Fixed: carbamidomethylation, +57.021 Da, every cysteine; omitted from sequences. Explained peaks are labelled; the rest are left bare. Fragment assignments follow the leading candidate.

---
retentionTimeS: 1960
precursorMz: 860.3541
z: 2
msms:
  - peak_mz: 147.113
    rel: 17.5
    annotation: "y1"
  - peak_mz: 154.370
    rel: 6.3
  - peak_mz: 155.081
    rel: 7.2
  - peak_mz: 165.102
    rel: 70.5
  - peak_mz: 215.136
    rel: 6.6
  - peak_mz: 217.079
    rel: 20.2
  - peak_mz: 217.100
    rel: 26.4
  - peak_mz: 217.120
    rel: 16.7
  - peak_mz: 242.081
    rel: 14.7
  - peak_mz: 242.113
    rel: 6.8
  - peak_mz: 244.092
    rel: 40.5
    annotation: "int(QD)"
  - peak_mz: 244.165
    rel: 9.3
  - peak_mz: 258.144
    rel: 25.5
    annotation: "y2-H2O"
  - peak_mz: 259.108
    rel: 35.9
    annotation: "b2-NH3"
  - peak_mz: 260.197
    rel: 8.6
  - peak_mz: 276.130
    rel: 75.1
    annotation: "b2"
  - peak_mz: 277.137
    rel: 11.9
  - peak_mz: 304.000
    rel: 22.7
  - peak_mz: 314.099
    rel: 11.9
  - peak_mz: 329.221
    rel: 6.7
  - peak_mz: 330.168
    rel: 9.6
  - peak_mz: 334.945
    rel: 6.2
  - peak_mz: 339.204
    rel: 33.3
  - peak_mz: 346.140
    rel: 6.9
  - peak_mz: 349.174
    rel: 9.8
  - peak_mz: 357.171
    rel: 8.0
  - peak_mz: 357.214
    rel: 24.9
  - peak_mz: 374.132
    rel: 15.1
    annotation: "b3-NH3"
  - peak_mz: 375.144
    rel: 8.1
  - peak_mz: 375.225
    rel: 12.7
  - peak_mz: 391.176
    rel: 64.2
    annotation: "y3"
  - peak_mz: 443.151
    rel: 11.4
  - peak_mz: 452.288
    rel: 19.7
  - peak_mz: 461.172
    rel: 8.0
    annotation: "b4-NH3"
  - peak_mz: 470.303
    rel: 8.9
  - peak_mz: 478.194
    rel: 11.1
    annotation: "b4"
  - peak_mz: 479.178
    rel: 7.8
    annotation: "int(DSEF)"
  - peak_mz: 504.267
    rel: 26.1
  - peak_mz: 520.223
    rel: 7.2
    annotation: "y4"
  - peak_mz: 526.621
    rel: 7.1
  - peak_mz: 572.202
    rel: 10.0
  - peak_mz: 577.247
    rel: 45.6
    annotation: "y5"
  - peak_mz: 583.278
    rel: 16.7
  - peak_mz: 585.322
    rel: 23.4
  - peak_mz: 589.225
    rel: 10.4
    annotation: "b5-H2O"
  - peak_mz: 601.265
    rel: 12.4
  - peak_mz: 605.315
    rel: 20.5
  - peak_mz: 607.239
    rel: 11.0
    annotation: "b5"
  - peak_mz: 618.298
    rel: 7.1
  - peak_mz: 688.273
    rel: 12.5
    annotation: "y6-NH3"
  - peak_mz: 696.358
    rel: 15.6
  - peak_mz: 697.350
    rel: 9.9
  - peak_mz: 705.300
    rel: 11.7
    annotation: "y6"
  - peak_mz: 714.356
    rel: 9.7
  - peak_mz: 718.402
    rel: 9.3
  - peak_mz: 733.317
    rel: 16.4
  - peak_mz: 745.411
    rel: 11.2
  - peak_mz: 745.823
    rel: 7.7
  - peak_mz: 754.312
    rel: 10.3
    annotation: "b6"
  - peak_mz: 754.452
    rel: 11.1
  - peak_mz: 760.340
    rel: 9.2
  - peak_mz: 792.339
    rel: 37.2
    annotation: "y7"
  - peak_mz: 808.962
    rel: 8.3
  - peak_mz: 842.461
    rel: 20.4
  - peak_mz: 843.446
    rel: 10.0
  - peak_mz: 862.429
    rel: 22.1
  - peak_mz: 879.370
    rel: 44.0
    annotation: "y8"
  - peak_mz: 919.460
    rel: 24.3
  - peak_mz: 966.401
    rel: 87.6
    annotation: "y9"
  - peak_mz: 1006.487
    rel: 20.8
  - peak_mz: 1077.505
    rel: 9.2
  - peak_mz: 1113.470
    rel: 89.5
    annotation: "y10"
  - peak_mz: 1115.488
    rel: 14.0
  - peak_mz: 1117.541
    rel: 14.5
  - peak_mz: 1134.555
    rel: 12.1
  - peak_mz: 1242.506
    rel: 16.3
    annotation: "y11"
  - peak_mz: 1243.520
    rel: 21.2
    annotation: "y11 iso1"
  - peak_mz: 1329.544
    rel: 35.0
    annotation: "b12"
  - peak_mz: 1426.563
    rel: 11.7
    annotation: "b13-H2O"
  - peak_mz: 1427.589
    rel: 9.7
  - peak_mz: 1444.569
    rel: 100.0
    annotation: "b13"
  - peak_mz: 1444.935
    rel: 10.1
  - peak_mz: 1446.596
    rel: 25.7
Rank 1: FQDSEFSSSQGEDEK (0.99)
Formula: C71H102N18O32
Share of listed intensity explained: 51%
Protein match: Family with sequence similarity 169 member A (FAM169A, A0A3Q1LX85)
Protein's organism: Bos taurus
Neutral mass: 1718.694 Da
Residues the ladder does not order: F1-Q2, D3-S4

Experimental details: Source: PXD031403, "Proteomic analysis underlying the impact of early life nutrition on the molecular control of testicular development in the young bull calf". Material from Bos taurus was analysed. Proteolytic enzyme: trypsin. Mass spectrometer: Q Exactive. Fragmentation method: HCD.